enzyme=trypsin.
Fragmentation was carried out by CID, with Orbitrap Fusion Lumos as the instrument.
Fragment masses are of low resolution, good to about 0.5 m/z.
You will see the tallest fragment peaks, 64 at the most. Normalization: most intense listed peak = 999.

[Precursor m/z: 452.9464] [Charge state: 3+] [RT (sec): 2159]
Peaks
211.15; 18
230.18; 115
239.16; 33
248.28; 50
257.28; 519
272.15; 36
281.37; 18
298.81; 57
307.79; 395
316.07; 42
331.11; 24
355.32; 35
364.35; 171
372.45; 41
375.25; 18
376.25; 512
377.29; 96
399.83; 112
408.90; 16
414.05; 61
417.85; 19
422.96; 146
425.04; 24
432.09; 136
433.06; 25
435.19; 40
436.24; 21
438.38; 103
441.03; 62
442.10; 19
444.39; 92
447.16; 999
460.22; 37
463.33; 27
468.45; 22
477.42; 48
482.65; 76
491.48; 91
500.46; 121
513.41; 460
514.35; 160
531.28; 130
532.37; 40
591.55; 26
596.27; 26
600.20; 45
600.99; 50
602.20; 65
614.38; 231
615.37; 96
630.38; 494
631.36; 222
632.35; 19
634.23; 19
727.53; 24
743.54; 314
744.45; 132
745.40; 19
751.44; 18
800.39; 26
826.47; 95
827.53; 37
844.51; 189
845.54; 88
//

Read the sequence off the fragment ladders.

The precursor appears at m/z 452.9464 with charge 3+; its neutral mass is 1355.817 Da.

y ladder from the C-terminus, baseline water + proton = 19.018:
y1 376.25: +357.23 = K(+229.16)
y2 513.41: +137.16 = H
y3 614.38: +100.97 = T
y4 727.53: +113.15 = L/I
Step from the last y ion to MH+: 629.29 = a stretch of undetermined residues

b series, read from the N-terminus, beginning at a proton (1.007):
b2 460.22: +459.21 = possibly D + D, or E + T, or M + V, after taking off the terminal +229.16
b3 531.28: +71.06 = A
b4 630.38: +99.10 = V
b5 743.54: +113.16 = L/I
b6 844.51: +100.97 = T
Final b -> MH+ less water: 494.30 = possibly H + K(+229.16)

Partial sequence: [459.21 Da]AVLTHK(+229.16). I and L are not distinguished.

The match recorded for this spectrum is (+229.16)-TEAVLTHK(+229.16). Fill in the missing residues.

- (+229.16)-TE: calculated 459.253, observed 459.21
Peptide mass: 1355.818 Da (calculated).

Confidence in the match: high
Labelled peaks: 257.28 (y2++); 307.79 (y3++); 364.35 (y4++); 376.25 (y1); 377.29 (y1 13C); 422.96 (b6++); 447.16 (precursor-H2O+++); 460.22 (b2); 491.48 (b7++); 513.41 (y2); 514.35 (y2 13C); 531.28 (b3); 532.37 (b3 13C); 614.38 (y3); 615.37 (y3 13C); 630.38 (b4); 631.36 (b4 13C); 727.53 (y4); 743.54 (b5); 744.45 (b5 13C); 826.47 (y5 or b6-H2O); 844.51 (b6); 845.54 (b6 13C)